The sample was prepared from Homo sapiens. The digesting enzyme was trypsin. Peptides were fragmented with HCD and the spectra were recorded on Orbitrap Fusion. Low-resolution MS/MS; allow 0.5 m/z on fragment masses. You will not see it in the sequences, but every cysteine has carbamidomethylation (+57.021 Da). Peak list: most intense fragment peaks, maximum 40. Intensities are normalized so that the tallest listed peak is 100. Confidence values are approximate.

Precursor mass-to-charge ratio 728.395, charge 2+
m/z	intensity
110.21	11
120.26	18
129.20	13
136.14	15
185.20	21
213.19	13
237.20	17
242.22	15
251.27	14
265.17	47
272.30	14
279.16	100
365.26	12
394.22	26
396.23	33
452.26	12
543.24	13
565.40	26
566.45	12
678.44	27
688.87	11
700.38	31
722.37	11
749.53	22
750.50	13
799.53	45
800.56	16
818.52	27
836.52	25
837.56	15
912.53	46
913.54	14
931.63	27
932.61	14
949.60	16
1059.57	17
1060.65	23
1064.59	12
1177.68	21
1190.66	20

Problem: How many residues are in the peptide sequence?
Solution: Its length is 13 residues.

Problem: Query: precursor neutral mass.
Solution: 1454.775 Da, obtained as 2 × (m/z − 1.00728).

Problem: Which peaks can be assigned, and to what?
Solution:
y2+ +PY 279.16
y3+ +D 394.22
b2+ +LH 251.27
b3+ +N 365.26
b4+ +S 452.26
b5+ +L 565.40
b6+ +I 678.44
b7+ +A 749.53
b8+ +S 836.52
b9+ +I 949.60
b11+ +LD 1177.68
b8-H2O+ 818.52
b9-H2O+ 931.63
H immonium 110.21
Y immonium 136.14
b5+ M+1 566.45
b7+ M+1 750.50
b8+ M+1 837.56

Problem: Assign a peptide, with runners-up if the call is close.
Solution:
1) LHNSLIASILDPY, 0.99